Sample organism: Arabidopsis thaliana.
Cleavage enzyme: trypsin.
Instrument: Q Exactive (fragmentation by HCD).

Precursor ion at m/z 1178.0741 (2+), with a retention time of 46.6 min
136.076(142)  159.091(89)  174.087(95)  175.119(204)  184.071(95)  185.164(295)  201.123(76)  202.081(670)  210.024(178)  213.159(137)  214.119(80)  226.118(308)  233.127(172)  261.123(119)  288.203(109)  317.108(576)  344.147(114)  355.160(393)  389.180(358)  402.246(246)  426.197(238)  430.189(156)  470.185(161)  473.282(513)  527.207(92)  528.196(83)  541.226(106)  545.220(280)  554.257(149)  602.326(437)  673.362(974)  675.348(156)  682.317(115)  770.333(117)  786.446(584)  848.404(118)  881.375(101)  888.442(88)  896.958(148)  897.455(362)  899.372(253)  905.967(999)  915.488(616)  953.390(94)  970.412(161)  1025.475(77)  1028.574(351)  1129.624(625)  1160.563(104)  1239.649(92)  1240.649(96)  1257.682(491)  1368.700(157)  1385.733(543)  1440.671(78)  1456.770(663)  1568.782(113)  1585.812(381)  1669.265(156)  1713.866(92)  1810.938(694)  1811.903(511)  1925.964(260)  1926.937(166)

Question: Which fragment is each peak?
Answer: y16++ = 905.967, y6 = 673.362, y16 = 1810.938, b2 = 202.081, y13 = 1456.770, y10 = 1129.624, y8 = 915.488, y7 = 786.446, b3 = 317.108, y12 = 1385.733, y4 = 473.282, y11 = 1257.682, y5 = 602.326, int. PQE = 355.160, y14 = 1585.812, y16-NH3++ = 897.455, y9 = 1028.574, int. PQ = 226.118, b5 = 545.220, y17 = 1925.964, b8 = 899.372, y3 = 402.246, int. PQEA = 426.197, y1 = 175.119, int. DPQE = 470.185, b9 = 970.412, y12-NH3 = 1368.700, b4 = 430.189, int. PQEAQ = 554.257, y16-H2O++ = 896.958, b7 = 770.333, int. PQEAQQ = 682.317, int. DID = 344.147, y14-NH3 = 1568.782, y2 = 288.203, b8-H2O = 881.375, y11-NH3 = 1240.649, a2 = 174.087, b2-H2O = 184.071, b9-NH3 = 953.390, y15 = 1713.866, b5-H2O = 527.207, y11-H2O = 1239.649, b5-NH3 = 528.196, b13 = 1440.671

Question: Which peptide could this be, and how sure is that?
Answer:
1. NSDIDPQEAQQTLEIAEANLR (firm)

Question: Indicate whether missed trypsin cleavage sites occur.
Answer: None.